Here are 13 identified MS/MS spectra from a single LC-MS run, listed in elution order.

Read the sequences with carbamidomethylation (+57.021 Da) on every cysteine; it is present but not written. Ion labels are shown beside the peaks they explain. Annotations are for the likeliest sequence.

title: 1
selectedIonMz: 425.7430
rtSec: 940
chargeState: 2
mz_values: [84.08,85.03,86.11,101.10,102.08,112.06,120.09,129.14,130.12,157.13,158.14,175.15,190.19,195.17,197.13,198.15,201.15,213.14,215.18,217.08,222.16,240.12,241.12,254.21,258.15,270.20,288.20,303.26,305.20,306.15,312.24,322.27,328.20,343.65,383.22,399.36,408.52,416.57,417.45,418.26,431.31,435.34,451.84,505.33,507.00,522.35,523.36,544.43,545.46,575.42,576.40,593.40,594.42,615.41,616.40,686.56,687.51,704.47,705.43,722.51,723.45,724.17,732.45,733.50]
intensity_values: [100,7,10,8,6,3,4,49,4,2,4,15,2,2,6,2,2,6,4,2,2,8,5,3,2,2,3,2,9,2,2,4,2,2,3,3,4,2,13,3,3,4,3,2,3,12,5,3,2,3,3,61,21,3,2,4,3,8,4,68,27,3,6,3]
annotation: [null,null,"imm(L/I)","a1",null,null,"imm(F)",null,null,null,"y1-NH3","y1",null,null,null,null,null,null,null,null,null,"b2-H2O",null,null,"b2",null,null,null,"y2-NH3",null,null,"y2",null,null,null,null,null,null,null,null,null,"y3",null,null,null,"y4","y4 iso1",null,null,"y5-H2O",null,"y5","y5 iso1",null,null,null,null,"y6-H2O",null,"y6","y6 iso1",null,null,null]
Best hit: KEASLFR - 99%

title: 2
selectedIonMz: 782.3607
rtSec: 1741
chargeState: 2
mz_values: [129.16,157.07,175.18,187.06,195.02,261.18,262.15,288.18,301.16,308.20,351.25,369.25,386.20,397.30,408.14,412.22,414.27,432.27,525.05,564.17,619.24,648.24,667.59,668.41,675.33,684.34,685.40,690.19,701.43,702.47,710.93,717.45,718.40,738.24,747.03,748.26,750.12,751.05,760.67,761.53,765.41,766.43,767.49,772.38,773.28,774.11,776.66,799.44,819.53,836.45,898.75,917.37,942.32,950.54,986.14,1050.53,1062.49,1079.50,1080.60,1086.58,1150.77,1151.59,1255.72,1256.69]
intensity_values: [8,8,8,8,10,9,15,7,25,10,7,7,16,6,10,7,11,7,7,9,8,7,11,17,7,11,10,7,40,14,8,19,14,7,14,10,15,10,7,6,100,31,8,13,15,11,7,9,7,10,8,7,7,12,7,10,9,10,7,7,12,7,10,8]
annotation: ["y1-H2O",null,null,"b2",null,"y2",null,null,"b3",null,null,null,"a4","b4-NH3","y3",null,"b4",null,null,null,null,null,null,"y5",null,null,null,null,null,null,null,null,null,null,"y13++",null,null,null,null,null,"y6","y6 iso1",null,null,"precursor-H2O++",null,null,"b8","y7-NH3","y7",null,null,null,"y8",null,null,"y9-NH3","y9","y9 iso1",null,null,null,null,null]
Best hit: ADNLAENAPPYM(ox)NK - 99%

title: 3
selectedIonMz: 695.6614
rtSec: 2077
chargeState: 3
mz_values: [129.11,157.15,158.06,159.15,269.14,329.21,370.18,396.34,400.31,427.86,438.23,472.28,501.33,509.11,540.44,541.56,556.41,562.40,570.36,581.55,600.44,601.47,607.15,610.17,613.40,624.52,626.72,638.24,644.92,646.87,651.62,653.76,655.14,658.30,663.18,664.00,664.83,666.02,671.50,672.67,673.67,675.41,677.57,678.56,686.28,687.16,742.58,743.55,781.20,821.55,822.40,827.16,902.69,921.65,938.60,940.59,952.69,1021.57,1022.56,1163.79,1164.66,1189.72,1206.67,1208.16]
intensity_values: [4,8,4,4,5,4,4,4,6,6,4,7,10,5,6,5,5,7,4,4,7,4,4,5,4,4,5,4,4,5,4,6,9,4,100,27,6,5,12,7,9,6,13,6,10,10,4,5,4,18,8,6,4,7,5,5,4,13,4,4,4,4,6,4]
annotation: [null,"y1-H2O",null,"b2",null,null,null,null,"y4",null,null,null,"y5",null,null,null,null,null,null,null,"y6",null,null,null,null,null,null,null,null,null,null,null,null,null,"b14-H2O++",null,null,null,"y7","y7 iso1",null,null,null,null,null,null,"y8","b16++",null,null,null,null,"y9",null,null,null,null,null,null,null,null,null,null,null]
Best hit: ASTSVTYTSGGGNCAAVTAGPR - 90%

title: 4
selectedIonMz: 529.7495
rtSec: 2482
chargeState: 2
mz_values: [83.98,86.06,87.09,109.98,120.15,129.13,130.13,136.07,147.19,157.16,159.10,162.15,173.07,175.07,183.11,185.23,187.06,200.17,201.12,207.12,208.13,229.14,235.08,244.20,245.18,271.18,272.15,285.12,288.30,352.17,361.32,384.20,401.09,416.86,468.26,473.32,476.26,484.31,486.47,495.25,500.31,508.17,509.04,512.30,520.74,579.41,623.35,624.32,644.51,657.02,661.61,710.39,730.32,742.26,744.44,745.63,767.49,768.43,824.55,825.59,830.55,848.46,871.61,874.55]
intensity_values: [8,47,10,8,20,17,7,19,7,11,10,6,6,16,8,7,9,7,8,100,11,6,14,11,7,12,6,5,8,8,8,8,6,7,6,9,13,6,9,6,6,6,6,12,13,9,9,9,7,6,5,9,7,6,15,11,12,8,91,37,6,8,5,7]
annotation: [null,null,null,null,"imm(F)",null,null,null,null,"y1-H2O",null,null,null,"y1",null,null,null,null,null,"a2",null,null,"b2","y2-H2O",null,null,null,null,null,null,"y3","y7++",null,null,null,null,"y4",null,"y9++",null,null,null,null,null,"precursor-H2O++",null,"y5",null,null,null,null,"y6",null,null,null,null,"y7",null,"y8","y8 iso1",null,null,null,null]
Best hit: SFGGSFDVSR - 99%

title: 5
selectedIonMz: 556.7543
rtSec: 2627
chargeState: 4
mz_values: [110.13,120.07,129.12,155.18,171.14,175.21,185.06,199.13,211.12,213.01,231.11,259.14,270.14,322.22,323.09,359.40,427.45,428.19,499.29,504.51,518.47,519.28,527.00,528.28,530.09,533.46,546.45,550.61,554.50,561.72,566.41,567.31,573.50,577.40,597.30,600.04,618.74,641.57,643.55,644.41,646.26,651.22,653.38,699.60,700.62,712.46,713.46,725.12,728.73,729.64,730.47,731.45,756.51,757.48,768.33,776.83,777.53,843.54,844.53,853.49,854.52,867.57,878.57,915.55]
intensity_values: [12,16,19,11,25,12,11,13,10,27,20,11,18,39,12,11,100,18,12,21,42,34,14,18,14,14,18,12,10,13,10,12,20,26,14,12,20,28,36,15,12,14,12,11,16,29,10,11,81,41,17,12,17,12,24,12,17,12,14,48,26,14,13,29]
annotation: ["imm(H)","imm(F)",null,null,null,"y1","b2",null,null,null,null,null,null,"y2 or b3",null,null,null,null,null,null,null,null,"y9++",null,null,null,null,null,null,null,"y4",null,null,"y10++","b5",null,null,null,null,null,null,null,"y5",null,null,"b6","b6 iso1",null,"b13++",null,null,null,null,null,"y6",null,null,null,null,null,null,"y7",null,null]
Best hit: ALHQFDPDM(ox)TGKVDSEDFR - 99%

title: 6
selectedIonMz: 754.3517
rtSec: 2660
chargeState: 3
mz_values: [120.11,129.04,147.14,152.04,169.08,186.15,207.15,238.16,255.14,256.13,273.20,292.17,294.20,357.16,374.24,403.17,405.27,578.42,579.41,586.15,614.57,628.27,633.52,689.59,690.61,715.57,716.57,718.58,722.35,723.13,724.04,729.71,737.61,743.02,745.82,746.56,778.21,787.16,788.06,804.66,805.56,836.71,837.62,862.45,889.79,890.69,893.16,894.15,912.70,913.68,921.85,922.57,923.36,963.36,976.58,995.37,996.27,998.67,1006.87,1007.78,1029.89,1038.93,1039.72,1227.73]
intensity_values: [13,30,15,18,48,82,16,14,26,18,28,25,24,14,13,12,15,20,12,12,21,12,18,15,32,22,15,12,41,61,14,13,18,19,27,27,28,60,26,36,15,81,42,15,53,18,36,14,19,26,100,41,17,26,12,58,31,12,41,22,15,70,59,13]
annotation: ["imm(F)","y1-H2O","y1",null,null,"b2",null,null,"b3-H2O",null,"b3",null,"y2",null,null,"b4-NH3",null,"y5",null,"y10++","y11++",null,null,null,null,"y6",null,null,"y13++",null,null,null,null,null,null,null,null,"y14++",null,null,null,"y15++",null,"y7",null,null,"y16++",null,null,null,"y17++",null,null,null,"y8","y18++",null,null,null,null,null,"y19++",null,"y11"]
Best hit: GQSFGLVESEGGHNM(ox)HGNIFK - 99%

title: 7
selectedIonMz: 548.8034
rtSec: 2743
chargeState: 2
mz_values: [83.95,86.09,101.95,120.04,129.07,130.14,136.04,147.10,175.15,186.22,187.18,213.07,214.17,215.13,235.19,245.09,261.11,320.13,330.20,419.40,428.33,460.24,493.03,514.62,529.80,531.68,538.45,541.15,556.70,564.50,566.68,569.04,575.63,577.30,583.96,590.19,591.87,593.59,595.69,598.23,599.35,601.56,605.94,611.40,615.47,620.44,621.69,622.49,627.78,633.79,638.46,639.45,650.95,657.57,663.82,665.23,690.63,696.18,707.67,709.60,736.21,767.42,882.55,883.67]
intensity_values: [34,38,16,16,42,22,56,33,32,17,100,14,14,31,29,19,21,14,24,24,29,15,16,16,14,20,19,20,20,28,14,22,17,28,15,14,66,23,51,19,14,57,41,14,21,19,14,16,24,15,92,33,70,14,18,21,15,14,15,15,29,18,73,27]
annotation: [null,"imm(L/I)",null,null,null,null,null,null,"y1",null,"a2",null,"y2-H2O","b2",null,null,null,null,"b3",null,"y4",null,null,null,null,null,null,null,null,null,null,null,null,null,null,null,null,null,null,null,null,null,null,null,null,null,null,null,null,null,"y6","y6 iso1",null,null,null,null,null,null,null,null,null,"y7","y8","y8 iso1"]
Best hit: TLDEPLPVGR - 99%

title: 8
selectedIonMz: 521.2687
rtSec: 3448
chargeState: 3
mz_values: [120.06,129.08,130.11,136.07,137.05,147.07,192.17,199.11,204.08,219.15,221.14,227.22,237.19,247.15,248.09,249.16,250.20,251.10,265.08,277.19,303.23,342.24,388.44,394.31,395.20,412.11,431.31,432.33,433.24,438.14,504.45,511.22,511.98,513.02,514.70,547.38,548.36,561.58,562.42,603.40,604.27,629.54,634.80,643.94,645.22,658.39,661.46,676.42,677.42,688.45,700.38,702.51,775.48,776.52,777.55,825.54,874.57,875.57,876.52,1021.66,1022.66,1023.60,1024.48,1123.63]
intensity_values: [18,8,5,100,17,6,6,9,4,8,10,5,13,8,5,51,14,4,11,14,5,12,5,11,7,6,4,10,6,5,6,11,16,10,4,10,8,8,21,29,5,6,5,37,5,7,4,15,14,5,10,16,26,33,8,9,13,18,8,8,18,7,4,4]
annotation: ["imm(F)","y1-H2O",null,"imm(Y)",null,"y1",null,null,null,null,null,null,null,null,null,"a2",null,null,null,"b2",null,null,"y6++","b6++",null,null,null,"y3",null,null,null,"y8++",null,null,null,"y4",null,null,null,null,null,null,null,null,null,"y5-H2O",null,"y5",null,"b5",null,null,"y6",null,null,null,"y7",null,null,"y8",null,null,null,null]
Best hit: YLYTFVVEDREK - 99%

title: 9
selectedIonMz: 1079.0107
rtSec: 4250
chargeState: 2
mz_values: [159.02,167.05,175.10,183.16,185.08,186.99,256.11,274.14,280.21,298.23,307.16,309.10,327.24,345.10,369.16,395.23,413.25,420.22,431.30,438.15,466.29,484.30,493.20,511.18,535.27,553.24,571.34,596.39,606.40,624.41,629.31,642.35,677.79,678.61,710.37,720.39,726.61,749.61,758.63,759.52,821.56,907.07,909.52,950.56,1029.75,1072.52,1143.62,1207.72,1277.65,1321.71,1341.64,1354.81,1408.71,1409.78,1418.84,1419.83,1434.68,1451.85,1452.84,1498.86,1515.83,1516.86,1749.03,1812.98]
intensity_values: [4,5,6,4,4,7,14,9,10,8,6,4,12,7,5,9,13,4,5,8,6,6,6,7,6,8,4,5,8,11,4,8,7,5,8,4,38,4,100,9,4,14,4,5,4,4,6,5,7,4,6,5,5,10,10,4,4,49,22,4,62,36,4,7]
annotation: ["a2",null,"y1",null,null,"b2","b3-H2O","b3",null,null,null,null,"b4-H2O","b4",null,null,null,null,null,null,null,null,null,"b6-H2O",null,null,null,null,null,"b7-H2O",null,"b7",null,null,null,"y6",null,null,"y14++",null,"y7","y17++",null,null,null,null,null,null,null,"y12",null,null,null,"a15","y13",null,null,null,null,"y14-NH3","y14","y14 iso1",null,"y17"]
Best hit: DASAPSLPPNAGEETLAM(ox)VDR - 99%

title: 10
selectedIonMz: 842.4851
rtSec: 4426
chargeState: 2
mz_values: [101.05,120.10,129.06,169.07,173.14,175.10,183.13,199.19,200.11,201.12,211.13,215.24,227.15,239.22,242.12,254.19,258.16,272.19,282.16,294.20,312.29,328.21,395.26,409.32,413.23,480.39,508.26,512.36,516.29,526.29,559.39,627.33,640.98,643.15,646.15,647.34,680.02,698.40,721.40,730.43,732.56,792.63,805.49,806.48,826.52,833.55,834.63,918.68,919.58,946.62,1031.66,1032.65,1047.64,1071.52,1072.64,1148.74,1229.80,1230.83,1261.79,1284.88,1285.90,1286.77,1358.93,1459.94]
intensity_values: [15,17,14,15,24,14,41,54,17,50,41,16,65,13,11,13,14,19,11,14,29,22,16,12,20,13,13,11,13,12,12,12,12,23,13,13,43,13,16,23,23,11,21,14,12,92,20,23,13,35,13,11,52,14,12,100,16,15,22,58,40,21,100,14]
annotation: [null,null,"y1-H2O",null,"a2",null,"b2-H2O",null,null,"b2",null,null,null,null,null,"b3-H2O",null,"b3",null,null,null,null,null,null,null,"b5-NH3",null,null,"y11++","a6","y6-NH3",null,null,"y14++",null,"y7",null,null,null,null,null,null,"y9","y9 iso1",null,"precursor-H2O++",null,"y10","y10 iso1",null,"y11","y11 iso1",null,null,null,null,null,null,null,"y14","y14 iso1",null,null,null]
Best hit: SLAQPGVLLSAATVSAAK - 90%

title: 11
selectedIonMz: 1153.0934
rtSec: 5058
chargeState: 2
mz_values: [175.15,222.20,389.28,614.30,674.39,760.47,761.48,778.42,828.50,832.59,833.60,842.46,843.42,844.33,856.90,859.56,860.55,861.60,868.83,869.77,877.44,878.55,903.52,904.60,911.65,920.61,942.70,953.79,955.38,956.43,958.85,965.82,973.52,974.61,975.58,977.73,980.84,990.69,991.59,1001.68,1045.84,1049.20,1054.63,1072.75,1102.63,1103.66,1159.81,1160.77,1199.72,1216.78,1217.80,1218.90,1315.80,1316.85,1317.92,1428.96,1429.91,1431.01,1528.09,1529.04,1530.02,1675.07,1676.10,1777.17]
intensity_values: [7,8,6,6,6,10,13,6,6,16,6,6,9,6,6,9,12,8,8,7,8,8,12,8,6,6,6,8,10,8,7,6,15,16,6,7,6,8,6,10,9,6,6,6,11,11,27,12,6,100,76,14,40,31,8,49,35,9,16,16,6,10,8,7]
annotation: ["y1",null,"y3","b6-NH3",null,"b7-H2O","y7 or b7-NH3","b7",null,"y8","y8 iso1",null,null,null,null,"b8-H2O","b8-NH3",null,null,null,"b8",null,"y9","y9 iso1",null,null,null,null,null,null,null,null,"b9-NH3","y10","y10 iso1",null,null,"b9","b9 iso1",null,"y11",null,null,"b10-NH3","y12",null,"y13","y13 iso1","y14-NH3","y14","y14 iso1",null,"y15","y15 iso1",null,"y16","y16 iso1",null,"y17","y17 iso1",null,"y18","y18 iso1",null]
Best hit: GQNTETFVLVGGGAAAATAAETLR - 99%

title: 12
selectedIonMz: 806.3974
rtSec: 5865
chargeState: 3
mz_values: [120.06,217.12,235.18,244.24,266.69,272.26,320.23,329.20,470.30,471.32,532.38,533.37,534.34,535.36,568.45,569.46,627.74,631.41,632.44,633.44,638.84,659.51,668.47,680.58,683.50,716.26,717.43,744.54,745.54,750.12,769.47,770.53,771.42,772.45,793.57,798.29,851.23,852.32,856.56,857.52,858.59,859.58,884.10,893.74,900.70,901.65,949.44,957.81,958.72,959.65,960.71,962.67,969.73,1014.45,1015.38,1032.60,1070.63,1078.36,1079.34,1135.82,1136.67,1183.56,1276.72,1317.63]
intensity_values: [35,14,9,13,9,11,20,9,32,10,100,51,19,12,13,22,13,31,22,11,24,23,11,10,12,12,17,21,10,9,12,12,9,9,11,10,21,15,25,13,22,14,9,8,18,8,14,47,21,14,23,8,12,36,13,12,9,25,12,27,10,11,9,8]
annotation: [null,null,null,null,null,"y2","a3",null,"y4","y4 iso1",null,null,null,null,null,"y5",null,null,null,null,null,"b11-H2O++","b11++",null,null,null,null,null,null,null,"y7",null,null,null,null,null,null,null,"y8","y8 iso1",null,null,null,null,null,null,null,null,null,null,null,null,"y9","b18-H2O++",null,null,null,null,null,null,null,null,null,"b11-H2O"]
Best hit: YPSYM(ox)NTDM(ox)LSLISSLVPTPR - 90%

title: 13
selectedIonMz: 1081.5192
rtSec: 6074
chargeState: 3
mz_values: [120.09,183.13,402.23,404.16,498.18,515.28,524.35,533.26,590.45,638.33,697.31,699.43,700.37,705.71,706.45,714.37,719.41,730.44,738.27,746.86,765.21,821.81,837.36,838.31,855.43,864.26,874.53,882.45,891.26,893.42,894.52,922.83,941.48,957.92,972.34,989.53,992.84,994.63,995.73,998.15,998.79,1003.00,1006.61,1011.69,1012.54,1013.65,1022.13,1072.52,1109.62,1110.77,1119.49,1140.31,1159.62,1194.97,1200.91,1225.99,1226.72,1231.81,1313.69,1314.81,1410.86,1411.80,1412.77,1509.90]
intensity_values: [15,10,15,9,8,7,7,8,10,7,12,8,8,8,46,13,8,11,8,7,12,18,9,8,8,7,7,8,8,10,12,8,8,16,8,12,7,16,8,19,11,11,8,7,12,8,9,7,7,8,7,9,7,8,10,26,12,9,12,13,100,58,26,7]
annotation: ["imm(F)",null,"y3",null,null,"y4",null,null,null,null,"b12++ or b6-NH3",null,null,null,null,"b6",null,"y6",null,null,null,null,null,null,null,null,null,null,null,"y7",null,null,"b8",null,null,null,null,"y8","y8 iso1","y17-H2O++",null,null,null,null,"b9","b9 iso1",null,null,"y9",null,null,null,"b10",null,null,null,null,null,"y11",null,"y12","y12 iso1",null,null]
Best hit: WVEGEIVQAM(ox)AYDNPIPGFDTYNTINLR - 90%

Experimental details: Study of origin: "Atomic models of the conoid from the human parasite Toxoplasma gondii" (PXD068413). Origin (species): Toxoplasma gondii. Proteins were cut into peptides with trypsin. Measured on Orbitrap Eclipse. Fragments were measured at unit resolution, so match them within 0.5 m/z.